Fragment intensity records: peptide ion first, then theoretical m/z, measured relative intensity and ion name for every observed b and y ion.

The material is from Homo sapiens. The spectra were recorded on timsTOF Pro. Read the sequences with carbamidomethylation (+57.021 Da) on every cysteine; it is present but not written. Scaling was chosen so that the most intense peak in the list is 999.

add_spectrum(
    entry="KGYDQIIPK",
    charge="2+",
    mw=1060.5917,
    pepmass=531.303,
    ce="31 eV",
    mz=np.array([244.166, 349.187, 357.250, 464.214, 592.273, 598.392, 705.357, 713.419, 818.441, 915.493, 933.504]),
    int=np.array([940, 533, 305, 669, 999, 296, 457, 415, 229, 406, 186]),
    assignment=["y2", "b3", "y3", "b4", "b5", "y5", "b6", "y6", "b7", "b8", "y8"]
)

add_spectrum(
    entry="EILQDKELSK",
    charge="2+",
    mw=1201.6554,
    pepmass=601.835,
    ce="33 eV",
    mz=np.array([234.145, 243.134, 347.229, 476.271, 599.304, 604.366, 719.393, 727.398, 847.452, 856.441, 960.536, 969.525, 1056.557]),
    int=np.array([900, 892, 739, 297, 648, 420, 999, 282, 701, 534, 671, 76, 229]),
    assignment=["y2", "b2", "y3", "y4", "b5", "y5", "y6", "b6", "y7", "b7", "y8", "b8", "b9"]
)

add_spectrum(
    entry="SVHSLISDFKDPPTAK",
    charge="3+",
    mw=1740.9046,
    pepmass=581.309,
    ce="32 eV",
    mz=np.array([218.150, 319.198, 324.167, 378.716, 411.199, 416.250, 452.250, 509.764, 513.303, 524.283, 609.822, 615.312, 628.330, 637.367, 663.838, 666.364, 709.880, 724.399, 756.425, 778.409, 839.426, 903.493, 986.494, 1105.552, 1218.636]),
    int=np.array([41, 140, 161, 48, 224, 385, 96, 113, 999, 137, 96, 139, 280, 145, 21, 116, 87, 79, 89, 86, 96, 36, 50, 22, 17]),
    assignment=["y2", "y3", "b3", "y7++", "b4", "y4", "y8++", "y9++", "y5", "b5", "y11++", "b11++", "y6", "b6", "b12++", "y12++", "y13++", "b7", "y7", "y14++", "b8", "y8", "b9", "y10", "y11"]
)

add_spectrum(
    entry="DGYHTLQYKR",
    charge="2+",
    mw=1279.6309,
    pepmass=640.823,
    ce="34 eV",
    mz=np.array([303.214, 466.277, 574.226, 594.336, 687.310, 707.420, 815.368, 978.432]),
    int=np.array([276, 107, 71, 538, 82, 999, 55, 42]),
    assignment=["y2", "y3", "b5", "y4", "b6", "y5", "b7", "b8"]
)

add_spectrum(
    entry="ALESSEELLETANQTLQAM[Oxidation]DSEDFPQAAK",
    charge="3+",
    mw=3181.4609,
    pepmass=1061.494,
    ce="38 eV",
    mz=np.array([289.187, 401.203, 417.246, 488.235, 514.298, 617.278, 627.769, 661.367, 663.288, 727.317, 746.320, 776.394, 783.859, 834.383, 859.404, 898.412, 905.436, 955.433, 972.488, 990.952, 992.468, 1041.476, 1101.531, 1105.997, 1107.495, 1162.539, 1202.579, 1219.081, 1254.531, 1283.603, 1325.568, 1387.659, 1616.765]),
    int=np.array([266, 488, 655, 544, 943, 488, 577, 810, 555, 977, 710, 755, 733, 389, 366, 999, 510, 610, 566, 510, 133, 399, 533, 510, 122, 766, 111, 255, 433, 266, 289, 399, 255]),
    assignment=["y3", "b4", "y4", "b5", "y5", "b6", "y11++", "y6", "y12++", "y13++", "b7", "y7", "y14++", "y15++", "b8", "y16++", "y8", "y17++", "b9", "y18++", "y9", "y19++", "b10", "y20++", "y10", "y21++", "b11", "y22++", "y11", "y23++", "y12", "b13", "b15"]
)

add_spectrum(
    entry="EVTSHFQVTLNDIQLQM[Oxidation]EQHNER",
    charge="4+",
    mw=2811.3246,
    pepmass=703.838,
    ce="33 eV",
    mz=np.array([304.162, 418.204, 480.204, 544.233, 554.257, 555.263, 600.775, 664.804, 683.322, 701.325, 721.346, 778.860, 812.365, 829.384, 835.881, 892.423, 928.452, 942.947, 959.400, 992.481, 1029.500, 1087.458]),
    int=np.array([413, 488, 443, 556, 496, 571, 346, 503, 90, 240, 886, 330, 308, 999, 390, 353, 255, 601, 330, 376, 285, 353]),
    assignment=["y2", "y3", "y7++", "y8++", "b5", "y4", "y9++", "y10++", "y5", "b6", "y11++", "y12++", "y6", "b7", "y13++", "y14++", "b8", "y15++", "y7", "y16++", "b9", "y8"]
)

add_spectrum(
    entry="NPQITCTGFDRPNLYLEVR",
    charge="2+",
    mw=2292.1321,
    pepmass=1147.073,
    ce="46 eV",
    mz=np.array([274.187, 403.230, 872.393, 1003.557, 1134.488, 1159.658]),
    int=np.array([626, 418, 597, 149, 149, 999]),
    assignment=["y2", "y3", "b8", "y8", "b10", "y9"]
)

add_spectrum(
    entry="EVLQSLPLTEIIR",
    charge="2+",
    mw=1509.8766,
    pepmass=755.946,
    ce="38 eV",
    mz=np.array([229.118, 342.202, 470.261, 530.330, 557.293, 631.377, 670.377, 744.461, 841.514, 954.598, 1041.630, 1169.689, 1282.773]),
    int=np.array([140, 140, 236, 220, 204, 215, 365, 285, 999, 500, 129, 204, 129]),
    assignment=["b2", "b3", "b4", "y4", "b5", "y5", "b6", "y6", "y7", "y8", "y9", "y10", "y11"]
)

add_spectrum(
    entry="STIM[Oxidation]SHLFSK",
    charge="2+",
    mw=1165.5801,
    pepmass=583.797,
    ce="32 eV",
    mz=np.array([234.145, 381.213, 494.297, 631.356, 718.388, 786.381, 865.424, 933.450, 978.508, 1020.482]),
    int=np.array([457, 574, 266, 617, 999, 234, 308, 425, 404, 276]),
    assignment=["y2", "y3", "y4", "y5", "y6", "b7", "y7", "b8", "y8", "b9"]
)